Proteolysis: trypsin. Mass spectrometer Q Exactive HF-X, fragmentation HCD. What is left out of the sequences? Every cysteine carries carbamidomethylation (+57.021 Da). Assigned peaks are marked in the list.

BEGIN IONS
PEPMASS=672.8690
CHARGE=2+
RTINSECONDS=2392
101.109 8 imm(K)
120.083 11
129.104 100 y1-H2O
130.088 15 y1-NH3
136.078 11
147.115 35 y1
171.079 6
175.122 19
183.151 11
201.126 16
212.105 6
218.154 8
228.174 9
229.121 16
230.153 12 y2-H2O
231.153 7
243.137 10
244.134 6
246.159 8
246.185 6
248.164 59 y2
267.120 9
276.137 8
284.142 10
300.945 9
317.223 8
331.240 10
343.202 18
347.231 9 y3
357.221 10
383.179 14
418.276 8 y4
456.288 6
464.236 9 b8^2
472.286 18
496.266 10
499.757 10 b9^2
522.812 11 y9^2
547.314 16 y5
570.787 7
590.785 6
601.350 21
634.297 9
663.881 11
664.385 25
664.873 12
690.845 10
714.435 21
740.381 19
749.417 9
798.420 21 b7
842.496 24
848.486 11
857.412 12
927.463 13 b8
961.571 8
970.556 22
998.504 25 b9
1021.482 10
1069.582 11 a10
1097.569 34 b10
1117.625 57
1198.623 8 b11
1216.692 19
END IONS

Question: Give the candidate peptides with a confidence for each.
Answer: NADRLLDEAVTK
Estimated probability: 99%

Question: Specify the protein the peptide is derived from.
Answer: Arabinan synthesis protein (CKN69_12100, A0A2R8A1W9, Carnobacterium divergens), residues 99 to 110; it is shared, with other genes numbering 2.

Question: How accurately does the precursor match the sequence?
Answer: The error is +14.1 ppm relative to the theoretical m/z of 672.8595.

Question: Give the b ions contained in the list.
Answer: b7, b8, b9, b10 and b11.

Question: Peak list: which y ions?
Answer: y1, y2, y3, y4, y5 and y9.